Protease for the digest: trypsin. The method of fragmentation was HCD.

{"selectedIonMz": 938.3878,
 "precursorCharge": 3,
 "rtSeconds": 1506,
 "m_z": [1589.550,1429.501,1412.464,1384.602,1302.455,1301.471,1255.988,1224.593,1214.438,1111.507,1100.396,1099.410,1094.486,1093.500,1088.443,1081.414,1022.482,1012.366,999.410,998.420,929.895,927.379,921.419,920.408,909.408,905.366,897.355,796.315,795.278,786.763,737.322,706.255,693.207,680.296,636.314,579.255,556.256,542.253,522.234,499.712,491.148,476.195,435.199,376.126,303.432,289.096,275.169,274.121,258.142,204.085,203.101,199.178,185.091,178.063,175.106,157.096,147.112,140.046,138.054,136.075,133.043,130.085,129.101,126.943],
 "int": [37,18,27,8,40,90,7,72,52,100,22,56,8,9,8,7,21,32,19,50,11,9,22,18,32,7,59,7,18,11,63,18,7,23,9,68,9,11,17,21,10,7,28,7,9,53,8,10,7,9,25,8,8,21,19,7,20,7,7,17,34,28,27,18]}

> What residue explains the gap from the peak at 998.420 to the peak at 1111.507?
Measured gap 113.087 versus residue mass 113.084: a match to leucine or isoleucine (L/I).

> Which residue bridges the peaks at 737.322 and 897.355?
It works out to 160.033, which fits cysteine (C) with carbamidomethylation (residue mass 160.031).

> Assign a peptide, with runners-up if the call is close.
TTTGDKYC(cam)ALIC(cam)QSDSDC(cam)GTGSC(cam)QK (high)

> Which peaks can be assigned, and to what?
| m/z | ion |
|---|---|
| 147.11 | y1+ |
| 275.17 | y2+ |
| 435.20 | y3+ |
| 522.23 | y4+ |
| 579.26 | y5+ |
| 680.30 | y6+ |
| 737.32 | y7+ |
| 897.36 | y8+ |
| 1012.37 | y9+ |
| 1099.41 | y10+ |
| 1214.44 | y11+ |
| 1301.47 | y12+ |
| 1429.50 | y13+ |
| 1589.55 | y14+ |
| 795.28 | y14++ |
| 203.10 | b2+ |
| 476.20 | b5+ |
| 927.38 | b8+ |
| 998.42 | b9+ |
| 499.71 | b9++ |
| 1111.51 | b10+ |
| 556.26 | b10++ |
| 1224.59 | b11+ |
| 1384.60 | b12+ |
| 129.10 | y1-H2O+ |
| 130.09 | y1-NH3+ |
| 258.14 | y2-NH3+ |
| 1081.41 | y10-H2O+ |
| 706.26 | y13-H2O++ |
| 786.76 | y14-NH3++ |
| 185.09 | b2-H2O+ |
| 1093.50 | b10-H2O+ |
| 1094.49 | b10-NH3+ |
| 175.11 | a2+ |
| 274.12 | int IC(cam) |
| 289.10 | int C(cam)Q |
| 376.13 | int C(cam)QS |
| 133.04 | imm. C(cam) |
| 136.08 | imm. Y |

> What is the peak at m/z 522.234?
mz=522.234; ion=y4+; description=the last 4 residues (SCQK), charge 1+

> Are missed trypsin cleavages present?
Yes, 1; the enzyme did not cut after K6.

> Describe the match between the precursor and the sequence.
The calculated m/z equals 938.3876; accordingly, the error equals +0.3 ppm.